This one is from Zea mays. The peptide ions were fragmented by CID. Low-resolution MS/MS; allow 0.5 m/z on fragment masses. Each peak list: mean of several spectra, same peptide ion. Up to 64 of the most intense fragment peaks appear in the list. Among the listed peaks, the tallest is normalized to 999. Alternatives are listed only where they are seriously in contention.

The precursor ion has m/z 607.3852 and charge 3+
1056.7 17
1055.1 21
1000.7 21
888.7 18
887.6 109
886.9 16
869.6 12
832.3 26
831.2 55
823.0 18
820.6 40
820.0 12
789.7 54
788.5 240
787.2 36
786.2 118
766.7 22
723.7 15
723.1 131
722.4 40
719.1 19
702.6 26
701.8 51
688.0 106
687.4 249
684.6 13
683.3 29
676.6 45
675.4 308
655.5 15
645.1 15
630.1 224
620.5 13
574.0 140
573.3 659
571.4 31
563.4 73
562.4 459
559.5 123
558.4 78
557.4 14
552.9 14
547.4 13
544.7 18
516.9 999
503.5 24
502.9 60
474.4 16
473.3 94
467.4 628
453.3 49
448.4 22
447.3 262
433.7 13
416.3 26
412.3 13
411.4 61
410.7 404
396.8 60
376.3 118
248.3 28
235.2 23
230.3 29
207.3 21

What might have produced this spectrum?
[TMT6plex]-VSGIPHLVILDAK[TMT6plex] - 99%

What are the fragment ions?
y1 at 376.3; y2 at 447.3; y3 at 562.4; y4 at 675.4; y5 at 788.5; y6 at 887.6; y7 at 1000.7; b2 at 416.3; b3 at 473.3; b6 at 820.6; b6++ at 410.7; b7++ at 467.4; b8++ at 516.9; b9++ at 573.3; b10++ at 630.1; b11++ at 687.4; b12++ at 723.1; a4 at 558.4; y2 iso1 at 448.4; b3 iso1 at 474.4; y3 iso1 at 563.4; y4 iso1 at 676.6; y5 iso1 at 789.7; y6 iso1 at 888.7

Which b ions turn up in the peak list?
b2, b3, b6, b7, b8, b9, b10, b11 and b12.